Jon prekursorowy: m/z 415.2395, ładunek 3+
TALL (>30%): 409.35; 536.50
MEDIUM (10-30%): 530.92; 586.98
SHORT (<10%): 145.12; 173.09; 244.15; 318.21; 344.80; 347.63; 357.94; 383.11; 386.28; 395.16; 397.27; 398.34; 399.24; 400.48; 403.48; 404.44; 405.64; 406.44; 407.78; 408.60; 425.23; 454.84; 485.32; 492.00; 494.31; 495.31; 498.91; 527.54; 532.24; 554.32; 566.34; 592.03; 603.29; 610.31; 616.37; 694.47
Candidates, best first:
  ATYTISIIHPK	very strong
Modified residues: none
Share of listed intensity explained: 66%
Bond coverage: 6 of 10
Protein: Aminopeptidase (ENPEP, F6XRR6)
Residues: 232-242
Species: Equus caballus
Neutral mass: 1242.697 Da
Ion assignments:
145.12,a2
173.09,b2
244.15,y2
318.21,b3-H2O
347.63,y6++
409.35,precursor-H2O+++
454.84,y8++
492.00,b9-H2O++
494.31,y4
495.31,y4 isotope
536.50,y9++
586.98,y10++
694.47,y6

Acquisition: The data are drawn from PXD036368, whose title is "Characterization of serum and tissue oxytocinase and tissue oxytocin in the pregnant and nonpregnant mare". Species sampled: Equus caballus. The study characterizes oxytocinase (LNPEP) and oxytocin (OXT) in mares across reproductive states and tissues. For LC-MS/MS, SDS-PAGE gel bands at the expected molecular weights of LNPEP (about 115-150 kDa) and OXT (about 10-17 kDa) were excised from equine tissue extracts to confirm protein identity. Proteins were proteolysed with trypsin. The mass spectrometer was Orbitrap Fusion. The fragment scans are low resolution (about ±0.5 m/z).